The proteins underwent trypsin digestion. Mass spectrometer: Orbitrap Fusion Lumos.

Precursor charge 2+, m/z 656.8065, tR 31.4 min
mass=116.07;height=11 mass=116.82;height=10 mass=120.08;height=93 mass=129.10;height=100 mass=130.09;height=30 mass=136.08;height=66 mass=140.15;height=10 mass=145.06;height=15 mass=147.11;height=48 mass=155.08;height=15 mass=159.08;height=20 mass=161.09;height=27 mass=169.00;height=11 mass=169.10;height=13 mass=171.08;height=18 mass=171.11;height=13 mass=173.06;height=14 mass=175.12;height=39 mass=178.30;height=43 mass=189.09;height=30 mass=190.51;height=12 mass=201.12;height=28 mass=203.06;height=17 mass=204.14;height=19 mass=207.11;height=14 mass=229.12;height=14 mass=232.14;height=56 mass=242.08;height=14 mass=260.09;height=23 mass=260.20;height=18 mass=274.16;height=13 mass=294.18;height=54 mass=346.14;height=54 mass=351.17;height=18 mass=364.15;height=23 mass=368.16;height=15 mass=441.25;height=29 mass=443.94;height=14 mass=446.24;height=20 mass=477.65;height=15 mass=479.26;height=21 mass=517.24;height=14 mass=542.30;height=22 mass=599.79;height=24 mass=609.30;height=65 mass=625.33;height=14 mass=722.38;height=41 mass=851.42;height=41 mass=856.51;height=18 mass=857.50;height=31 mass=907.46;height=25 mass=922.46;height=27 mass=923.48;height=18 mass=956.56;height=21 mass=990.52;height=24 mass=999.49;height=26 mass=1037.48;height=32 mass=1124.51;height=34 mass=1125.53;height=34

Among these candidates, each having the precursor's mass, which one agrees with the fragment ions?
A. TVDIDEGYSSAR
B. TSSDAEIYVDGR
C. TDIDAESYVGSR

The answer is B. Series b and y, matched ions: 2 for A, 10 for B and 1 for C.

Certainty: 0.99
Identified fragments:
136.08 → immonium Y
609.30 → y(5)
232.14 → y(2)
722.38 → y(6)
851.42 → y(7)
175.12 → y(1)
1124.51 → y(10)
1037.48 → y(9)
189.09 → b(2)
161.09 → a(2)
922.46 → y(8)
446.24 → y(4)
171.08 → b(2)-H2O